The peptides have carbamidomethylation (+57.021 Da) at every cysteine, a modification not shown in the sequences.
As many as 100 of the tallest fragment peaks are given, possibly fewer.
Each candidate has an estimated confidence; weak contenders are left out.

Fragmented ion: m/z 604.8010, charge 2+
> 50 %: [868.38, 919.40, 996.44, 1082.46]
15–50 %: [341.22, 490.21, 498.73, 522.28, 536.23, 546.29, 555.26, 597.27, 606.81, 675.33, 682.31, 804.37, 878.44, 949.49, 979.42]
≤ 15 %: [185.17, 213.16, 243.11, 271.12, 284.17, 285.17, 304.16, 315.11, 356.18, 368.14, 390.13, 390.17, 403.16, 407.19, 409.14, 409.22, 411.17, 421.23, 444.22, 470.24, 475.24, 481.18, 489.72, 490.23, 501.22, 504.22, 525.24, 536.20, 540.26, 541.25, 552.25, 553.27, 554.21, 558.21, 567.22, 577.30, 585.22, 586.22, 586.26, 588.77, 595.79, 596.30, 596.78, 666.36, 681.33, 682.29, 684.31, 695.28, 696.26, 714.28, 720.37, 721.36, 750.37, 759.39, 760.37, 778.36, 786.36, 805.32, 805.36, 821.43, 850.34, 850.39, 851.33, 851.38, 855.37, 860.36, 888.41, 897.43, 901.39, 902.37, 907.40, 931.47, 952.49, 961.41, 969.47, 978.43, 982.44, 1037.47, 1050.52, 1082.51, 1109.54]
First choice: VIQWCTHHK
Confidence in the match: 99%
Molecular formula: C54H81N17O13S
Monoisotopic mass: 1207.5920 Da
Explained intensity: 32%
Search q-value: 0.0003
Protein: S-phase kinase-associated protein 1 (SKP1, P63208)
Protein positions: 58-66
Precursor neutral mass: 1207.587 Da
Order not fixed by the main ion series: H7-K9
Labelled peaks:
996.44	y_7
868.38	y_6
490.21	y_7-NH3^2
682.31	y_5
979.42	y_7-NH3
555.26	y_8^2
341.22	b_3
498.73	y_7^2
522.28	y_4
978.43	y_7-H2O
489.72	y_7-H2O^2
421.23	y_3
596.30	p-NH3^2
185.17	a_2
595.79	p-H2O^2
213.16	b_2
536.20	internal-CTHH
1109.54	y_8
850.39	y_6-H2O
Probable second peptide in the scan: KYDEELEER, charge 2, m/z 605.78; its peaks: y_2 304.16, b_4 536.23, y_4 546.29, y_5 675.33, b_6 778.36, y_6 804.37, b_7 907.40, y_7 919.40, y_8 1082.46

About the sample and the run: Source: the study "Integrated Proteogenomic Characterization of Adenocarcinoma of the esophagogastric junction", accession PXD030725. Source organism: Homo sapiens. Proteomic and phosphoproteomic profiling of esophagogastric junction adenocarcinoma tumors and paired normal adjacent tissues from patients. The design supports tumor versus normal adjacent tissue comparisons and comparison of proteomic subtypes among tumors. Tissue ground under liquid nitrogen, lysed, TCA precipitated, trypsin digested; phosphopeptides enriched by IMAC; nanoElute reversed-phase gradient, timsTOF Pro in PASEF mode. The sample: material: esophagogastric junction tissue. The peptides come from proteins digested with trypsin.